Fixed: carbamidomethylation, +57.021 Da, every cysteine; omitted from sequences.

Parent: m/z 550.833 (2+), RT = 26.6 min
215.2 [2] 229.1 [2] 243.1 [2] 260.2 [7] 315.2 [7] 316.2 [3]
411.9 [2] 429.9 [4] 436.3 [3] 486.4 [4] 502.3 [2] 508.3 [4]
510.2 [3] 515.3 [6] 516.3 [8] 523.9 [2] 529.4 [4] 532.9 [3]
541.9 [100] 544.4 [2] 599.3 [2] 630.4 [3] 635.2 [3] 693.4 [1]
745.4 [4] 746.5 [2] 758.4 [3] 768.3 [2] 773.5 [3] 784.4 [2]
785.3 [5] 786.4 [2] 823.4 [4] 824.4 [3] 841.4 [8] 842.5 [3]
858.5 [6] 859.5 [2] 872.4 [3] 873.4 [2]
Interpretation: EIIDKLEIK
Probability: 99%
Mods: none
Intensity explained: 65%
Protein: AAA family ATPase (B2M23_08370, A0AAC9QU19)
Location: 248-256
Precursor neutral mass: 1099.651 Da
Ions assigned: y2 at 260.2, y5 at 630.4, y6 at 745.4, y7 at 858.5, y7++ at 429.9, y8++ at 486.4, b5 at 599.3, b7 at 841.4, b7-H2O at 823.4, a2 at 215.2, precursor-H2O++ at 541.9, y6 isotope at 746.5, b7 isotope at 842.5, y7 isotope at 859.5

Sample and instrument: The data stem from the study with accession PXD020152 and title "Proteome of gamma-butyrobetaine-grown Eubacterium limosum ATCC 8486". The sample originates from Eubacterium limosum. Experimental condition: strain: ATCC 8486; genome: CP019962.1; material: cells; treatment: gamma-butyrobetaine as growth substrate; dose: 50 mM; medium: defined anaerobic low salt medium. For digestion, trypsin was used. Instrument used: Orbitrap Fusion. Low-resolution MS/MS; allow 0.5 m/z on fragment masses.